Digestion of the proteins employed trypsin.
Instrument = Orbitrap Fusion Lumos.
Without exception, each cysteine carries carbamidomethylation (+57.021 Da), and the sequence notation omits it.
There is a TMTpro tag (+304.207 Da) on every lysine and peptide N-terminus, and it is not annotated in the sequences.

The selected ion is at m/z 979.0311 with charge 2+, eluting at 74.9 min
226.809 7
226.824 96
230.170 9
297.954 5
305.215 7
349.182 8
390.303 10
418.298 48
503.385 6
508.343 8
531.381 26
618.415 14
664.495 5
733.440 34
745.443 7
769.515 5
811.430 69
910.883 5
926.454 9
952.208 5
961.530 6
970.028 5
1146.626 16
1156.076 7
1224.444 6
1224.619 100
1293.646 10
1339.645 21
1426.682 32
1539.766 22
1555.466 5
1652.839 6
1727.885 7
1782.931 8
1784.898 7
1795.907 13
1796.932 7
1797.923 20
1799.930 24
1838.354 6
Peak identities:
305.215	intact tag
349.182	y3
390.303	a1
418.298	b1
503.385	a2
531.381	b2
618.415	b3
733.440	b4
811.430	y7
926.454	y8
970.028	precursor-H2O^2
1146.626	b8
1224.619	y11
1339.645	y12
1426.682	y13
1539.766	y14
1782.931	b14
Interpretation: LISN[Deamidated]GQLDSYVISSR
Conf.: 0.99
Mods: deamidation on N4
Chemical formula: C79[13C]7H142N20[15N]2O29
Calculated mass: 1956.0489 Da
Share of listed intensity explained: 61%
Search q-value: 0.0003
Protein: Predicted Zn-dependent protease (Bd0699, Q6MPY9)
Position in protein: 315-329
Protein's organism: Bdellovibrio bacteriovorus
Precursor neutral mass: 1956.048 Da
Residues whose order the peaks leave open: G5-L7, S9-I12